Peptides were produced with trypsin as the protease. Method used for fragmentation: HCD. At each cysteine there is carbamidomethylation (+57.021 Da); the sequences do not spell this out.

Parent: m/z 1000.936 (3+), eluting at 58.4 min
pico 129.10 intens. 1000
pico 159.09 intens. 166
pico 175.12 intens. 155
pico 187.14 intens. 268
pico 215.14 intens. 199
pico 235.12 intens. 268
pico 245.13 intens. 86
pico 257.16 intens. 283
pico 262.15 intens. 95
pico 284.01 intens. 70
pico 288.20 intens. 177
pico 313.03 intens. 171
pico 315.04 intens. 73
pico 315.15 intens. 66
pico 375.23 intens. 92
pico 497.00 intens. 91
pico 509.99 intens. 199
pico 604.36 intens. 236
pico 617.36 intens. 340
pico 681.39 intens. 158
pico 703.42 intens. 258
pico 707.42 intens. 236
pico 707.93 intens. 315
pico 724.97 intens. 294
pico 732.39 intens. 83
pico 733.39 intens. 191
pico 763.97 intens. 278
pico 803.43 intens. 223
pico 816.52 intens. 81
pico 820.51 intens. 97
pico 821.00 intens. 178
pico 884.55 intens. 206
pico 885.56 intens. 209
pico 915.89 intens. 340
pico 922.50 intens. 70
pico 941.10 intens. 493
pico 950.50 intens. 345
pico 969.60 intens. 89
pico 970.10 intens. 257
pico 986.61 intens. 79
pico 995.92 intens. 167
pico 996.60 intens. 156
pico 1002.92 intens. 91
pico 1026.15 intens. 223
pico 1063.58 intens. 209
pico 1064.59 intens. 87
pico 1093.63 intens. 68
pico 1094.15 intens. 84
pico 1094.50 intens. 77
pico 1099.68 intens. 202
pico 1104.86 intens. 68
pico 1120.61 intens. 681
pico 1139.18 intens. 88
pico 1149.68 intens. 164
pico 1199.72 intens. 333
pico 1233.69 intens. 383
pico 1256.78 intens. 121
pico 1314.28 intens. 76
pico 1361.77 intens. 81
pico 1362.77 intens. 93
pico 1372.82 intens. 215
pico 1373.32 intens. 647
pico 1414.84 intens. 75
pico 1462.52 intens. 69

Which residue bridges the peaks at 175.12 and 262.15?
gap=87.03; residue=serine (S); residue mass=87.03

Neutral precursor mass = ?
(m/z − 1.00728) × 3 = 2999.786 Da.

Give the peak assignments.
175.12 y1 +R | 262.15 y2 +S | 375.23 y3 +L | 617.36 y5 +IE | 732.39 y6 +D | 803.43 y7 +A | 950.50 y8 +F | 1063.58 y9 +L | 1120.61 y10 +G | 1233.69 y11 +I | 1361.77 y12 +K | 681.39 y12^2+ | 1149.68 y20^2+ | 1372.82 y24^2+ | 257.16 b3 +AGK | 604.36 b6 +PHL | 703.42 b7 +V | 816.52 b8 +L | 986.61 b10 +GL | 1099.68 b11 +L | 707.42 b13^2+ +WQ | 763.97 b14^2+ +I | 820.51 b15^2+ +I | 884.55 b16^2+ +K | 941.10 b17^2+ +I | 969.60 b18^2+ +G | 1026.15 b19^2+ +L | 245.13 y2-NH3 | 235.12 internal-PH | 315.15 internal-WQ | 159.09 imm W | 1362.77 y12 iso1 | 1373.32 y24^2+ iso1

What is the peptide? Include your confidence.
AGKPHLVLGLLWQIIKIGLFADIELSR
ID confidence: firm
Close rivals: none in contention